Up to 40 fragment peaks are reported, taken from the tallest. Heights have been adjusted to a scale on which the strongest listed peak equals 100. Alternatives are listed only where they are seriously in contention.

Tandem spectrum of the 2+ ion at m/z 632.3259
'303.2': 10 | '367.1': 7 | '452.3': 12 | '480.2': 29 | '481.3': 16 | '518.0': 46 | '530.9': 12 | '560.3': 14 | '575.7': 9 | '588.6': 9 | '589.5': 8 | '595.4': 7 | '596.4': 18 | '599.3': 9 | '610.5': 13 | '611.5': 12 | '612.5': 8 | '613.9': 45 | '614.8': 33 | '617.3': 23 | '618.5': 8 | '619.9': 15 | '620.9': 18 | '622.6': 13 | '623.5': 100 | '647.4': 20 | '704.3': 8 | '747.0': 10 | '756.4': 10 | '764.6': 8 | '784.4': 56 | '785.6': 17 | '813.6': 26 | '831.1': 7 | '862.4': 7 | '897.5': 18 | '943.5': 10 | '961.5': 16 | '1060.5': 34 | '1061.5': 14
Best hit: GGDHLHSGTVVGK [99%]
Chemical formula: C53H86N18O18
Calculated mass: 1262.6367 Da
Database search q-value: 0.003
Taxon: Chlamydomonas reinhardtii
Observed mass: 1262.637 Da
Order not shown by the fragments: G1-D3, G8-T9, G12-K13
Assigned peaks:
303.2,y3
560.3,y6
647.4,y7
784.4,y8
897.5,y9
518.0,y10^2+
367.1,b4
480.2,b5
617.3,b6
704.3,b7
862.4,b9
961.5,b10
1060.5,b11
530.9,b11^2+
599.3,b6-H2O
943.5,b10-H2O
452.3,a5
623.5,precursor-H2O^2+
618.5,b6 isotope
785.6,y8 isotope
1061.5,b11 isotope

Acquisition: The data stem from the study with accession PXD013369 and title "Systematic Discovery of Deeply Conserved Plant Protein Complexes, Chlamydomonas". Species of origin: Chlamydomonas reinhardtii. The sample: run type: fraction series; material: whole cells; fraction: 50. Proteolysis: trypsin. Spectra were acquired by CID fragmentation. Fragments were measured at unit resolution, so match them within 0.5 m/z.